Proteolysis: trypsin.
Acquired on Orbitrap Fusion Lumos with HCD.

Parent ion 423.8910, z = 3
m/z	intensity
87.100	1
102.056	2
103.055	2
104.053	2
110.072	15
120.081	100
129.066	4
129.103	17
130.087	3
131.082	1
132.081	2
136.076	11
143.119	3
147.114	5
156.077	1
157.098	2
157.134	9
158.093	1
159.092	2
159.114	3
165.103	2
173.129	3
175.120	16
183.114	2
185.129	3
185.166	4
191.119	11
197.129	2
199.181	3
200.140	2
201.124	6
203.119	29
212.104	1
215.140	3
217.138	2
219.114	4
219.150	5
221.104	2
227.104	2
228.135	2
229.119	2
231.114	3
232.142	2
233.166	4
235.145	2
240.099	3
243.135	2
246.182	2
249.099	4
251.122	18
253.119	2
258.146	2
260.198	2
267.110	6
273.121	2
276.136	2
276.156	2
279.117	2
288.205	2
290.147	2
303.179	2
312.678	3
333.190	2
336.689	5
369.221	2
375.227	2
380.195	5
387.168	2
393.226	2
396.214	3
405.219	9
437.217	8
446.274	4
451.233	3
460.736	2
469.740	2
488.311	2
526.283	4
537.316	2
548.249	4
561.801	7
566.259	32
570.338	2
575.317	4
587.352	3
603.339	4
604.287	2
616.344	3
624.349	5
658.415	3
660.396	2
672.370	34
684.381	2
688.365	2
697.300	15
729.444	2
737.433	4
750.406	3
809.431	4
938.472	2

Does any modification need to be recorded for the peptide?
No, nothing to report.

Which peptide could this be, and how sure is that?
FAIEHPEISAR (99%)

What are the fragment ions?
175.120 -> y1 | 333.190 -> y3 | 446.274 -> y4 | 575.317 -> y5 | 672.370 -> y6 | 336.689 -> y6 2+ | 809.431 -> y7 | 405.219 -> y7 2+ | 938.472 -> y8 | 469.740 -> y8 2+ | 526.283 -> y9 2+ | 561.801 -> y10 2+ | 219.114 -> b2 | 158.093 -> y1-NH3 | 396.214 -> y7-H2O 2+ | 460.736 -> y8-H2O 2+ | 191.119 -> a2 | 157.134 -> int. AI-CO | 173.129 -> int. IS-CO | 183.114 -> int. IS-H2O | 185.129 -> int. AI | 201.124 -> int. IS | 215.140 -> int. IE-CO | 227.104 -> int. PE | 243.135 -> int. IE | 249.099 -> int. EH-H2O | 267.110 -> int. EH | 380.195 -> int. IEH | 451.233 -> int. AIEH | 102.056 -> imm E | 110.072 -> imm H | 120.081 -> imm F